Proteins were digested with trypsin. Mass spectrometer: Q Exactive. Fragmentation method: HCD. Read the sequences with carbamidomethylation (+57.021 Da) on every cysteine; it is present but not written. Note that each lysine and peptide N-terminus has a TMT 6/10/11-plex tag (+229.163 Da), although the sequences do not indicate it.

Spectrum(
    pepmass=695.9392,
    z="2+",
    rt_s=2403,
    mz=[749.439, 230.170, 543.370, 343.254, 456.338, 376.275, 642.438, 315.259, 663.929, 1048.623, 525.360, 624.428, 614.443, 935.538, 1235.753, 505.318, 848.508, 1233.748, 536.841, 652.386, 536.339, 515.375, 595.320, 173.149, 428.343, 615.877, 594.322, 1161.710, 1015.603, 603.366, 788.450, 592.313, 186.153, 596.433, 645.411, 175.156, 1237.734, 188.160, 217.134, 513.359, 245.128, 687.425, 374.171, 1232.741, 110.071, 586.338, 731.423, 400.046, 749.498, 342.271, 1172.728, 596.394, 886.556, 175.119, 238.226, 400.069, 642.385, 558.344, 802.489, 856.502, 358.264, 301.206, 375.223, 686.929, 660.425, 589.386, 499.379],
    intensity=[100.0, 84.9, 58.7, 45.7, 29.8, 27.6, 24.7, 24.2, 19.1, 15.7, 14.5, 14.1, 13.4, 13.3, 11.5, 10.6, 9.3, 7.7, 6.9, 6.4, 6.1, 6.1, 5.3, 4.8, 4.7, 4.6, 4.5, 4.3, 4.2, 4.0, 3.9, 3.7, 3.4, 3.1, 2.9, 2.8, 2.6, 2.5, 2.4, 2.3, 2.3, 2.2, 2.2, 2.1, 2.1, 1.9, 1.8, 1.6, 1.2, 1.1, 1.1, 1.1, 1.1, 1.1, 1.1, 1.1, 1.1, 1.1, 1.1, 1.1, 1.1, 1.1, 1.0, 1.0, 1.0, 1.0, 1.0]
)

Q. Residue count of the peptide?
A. 8 residues long.

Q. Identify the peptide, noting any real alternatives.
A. LLSVPFEK [near certain]

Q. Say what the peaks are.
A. 376.28 is y1; 505.32 is y2; 652.39 is y3; 749.44 is y4; 375.22 is y4²⁺; 848.51 is y5; 935.54 is y6; 1048.62 is y7; 343.25 is b1; 456.34 is b2; 543.37 is b3; 642.44 is b4; 886.56 is b6; 1015.60 is b7; 358.26 is y1-H2O; 731.42 is y4-H2O; 525.36 is b3-H2O; 624.43 is b4-H2O; 315.26 is a1; 428.34 is a2; 515.38 is a3; 614.44 is a4; 686.93 is precursor-H2O²⁺; 687.43 is precursor-NH3²⁺; 217.13 is int PF-CO; 245.13 is int PF; 374.17 is int PFE; 230.17 is cleaved tag

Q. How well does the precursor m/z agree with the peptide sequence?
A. Using the theoretical m/z of 695.9391, one obtains an error of +0.1 ppm.